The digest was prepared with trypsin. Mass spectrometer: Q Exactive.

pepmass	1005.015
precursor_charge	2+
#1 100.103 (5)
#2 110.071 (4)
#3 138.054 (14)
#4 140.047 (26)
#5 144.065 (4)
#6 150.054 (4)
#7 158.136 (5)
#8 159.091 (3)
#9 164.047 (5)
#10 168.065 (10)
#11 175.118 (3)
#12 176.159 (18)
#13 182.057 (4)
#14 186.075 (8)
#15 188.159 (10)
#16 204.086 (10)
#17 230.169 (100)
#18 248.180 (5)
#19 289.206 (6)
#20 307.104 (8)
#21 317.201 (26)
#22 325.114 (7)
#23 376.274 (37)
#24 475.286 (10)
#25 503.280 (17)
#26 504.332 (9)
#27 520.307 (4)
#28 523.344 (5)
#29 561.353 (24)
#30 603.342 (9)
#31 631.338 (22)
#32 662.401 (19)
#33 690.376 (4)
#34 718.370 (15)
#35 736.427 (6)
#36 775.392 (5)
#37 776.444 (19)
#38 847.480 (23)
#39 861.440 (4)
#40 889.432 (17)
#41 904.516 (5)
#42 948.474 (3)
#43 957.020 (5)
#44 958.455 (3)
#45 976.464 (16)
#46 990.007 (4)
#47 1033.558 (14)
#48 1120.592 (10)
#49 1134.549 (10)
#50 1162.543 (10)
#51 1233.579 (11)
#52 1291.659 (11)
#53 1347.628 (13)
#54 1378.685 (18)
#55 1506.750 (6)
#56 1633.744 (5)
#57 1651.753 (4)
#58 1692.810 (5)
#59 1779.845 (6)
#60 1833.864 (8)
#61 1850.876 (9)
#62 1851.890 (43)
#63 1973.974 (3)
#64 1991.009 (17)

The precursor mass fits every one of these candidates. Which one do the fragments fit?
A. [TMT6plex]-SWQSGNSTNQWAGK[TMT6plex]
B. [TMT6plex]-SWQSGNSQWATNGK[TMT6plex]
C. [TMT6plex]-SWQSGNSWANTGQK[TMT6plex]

Answer C: [TMT6plex]-SWQSGNSWANTGQK[TMT6plex].

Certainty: 99%
Peaks accounted for: 159.091: immonium W | 230.169: cleaved tag | 289.206: a1 | 317.201: b1 | 376.274: y1 | 475.286: a2 | 503.280: b2 | 504.332: y2 | 561.353: y3 | 603.342: a3 | 631.338: b3 | 662.401: y4 | 690.376: a4 | 718.370: b4 | 775.392: b5 | 776.444: y5 | 847.480: y6 | 861.440: a6 | 889.432: b6 | 948.474: a7 | 958.455: b7-H2O | 976.464: b7 | 1033.558: y7 | 1120.592: y8 | 1134.549: a8 | 1162.543: b8 | 1233.579: b9 | 1291.659: y10 | 1347.628: b10 | 1378.685: y11 | 1506.750: y12 | 1633.744: b13 | 1692.810: y13